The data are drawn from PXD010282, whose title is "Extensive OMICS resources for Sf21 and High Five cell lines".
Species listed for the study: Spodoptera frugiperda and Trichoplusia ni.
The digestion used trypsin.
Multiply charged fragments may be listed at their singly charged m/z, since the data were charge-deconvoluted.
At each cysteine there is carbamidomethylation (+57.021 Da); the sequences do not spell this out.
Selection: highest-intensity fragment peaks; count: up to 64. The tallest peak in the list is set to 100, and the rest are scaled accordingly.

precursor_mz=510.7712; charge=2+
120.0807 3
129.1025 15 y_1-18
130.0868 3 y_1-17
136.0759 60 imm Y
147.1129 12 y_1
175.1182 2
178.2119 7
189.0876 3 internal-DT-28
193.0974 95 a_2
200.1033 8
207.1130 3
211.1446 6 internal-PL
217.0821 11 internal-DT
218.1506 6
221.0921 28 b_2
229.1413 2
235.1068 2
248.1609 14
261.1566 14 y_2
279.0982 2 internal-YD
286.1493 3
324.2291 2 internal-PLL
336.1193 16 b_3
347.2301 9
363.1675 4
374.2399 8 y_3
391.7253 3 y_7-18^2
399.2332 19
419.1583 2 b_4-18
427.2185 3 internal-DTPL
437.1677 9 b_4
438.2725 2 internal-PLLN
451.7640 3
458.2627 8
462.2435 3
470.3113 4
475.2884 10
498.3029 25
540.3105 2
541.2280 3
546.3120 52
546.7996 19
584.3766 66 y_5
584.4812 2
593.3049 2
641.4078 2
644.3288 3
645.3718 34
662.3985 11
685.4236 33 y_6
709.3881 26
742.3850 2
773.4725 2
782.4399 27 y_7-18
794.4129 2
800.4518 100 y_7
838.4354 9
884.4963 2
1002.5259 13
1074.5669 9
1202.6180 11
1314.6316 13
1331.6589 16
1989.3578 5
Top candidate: GYDTPLLNK (prob. 60%) or GYDTPILNK (prob. 40%)
The sequence fits with Ile and with Leu.